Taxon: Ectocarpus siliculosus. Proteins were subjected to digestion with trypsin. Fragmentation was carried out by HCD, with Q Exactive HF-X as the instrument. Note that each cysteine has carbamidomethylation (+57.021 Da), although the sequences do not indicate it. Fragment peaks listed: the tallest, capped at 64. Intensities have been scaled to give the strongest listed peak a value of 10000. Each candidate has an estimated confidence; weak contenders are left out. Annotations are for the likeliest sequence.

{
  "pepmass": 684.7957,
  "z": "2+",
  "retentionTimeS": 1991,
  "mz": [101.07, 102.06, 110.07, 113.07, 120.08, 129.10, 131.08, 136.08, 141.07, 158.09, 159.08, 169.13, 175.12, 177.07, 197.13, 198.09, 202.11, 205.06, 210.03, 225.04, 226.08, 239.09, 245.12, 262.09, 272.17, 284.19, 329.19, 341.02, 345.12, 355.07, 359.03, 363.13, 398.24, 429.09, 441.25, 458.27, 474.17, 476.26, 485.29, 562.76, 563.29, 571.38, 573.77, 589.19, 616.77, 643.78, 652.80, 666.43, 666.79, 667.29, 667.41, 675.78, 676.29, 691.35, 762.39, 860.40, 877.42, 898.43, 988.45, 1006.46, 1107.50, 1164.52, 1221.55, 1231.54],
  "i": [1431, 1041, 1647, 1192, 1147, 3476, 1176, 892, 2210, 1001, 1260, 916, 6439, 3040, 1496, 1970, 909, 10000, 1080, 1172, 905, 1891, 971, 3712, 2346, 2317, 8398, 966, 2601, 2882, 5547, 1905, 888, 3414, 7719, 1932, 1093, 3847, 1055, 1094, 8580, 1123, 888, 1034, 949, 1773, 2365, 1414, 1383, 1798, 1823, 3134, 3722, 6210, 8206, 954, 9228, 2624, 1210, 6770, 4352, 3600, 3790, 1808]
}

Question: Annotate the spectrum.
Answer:
- 175.12: y1 +R
- 272.17: y2 +P
- 329.19: y3 +G
- 476.26: y4 +F
- 563.29: y5 +S
- 691.35: y6 +Q
- 762.39: y7 +A
- 877.42: y8 +D
- 1006.46: y9 +E
- 1107.50: y10 +T
- 1164.52: y11 +G
- 1221.55: y12 +G
- 205.06: b2 +M[+15.9949]G
- 262.09: b3 +G
- 363.13: b4 +T
- 158.09: y1-NH3
- 860.40: y8-NH3
- 988.45: y9-H2O
- 573.77: y11-H2O++
- 141.07: b2-CH4SO
- 198.09: b3-CH4SO
- 345.12: b4-H2O
- 474.17: b5-H2O
- 589.19: b6-H2O
- 177.07: a2
- 652.80: parent-CH4SO++
- 676.29: parent-NH3++
- 131.08: int(GT-CO)
- 159.08: int(GT)
- 101.07: imm. Q
- 102.06: imm. E
- 120.08: imm. F

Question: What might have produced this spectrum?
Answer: M[+15.9949]GGTEDAQSFGPR, probability 0.99

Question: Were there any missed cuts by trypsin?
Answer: No.

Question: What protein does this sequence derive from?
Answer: Uncharacterized protein (Esi_0023_0016, D8LIT4), residues 1 to 13.

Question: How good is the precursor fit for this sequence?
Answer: Calculated m/z: 684.7961; error: -0.5 ppm.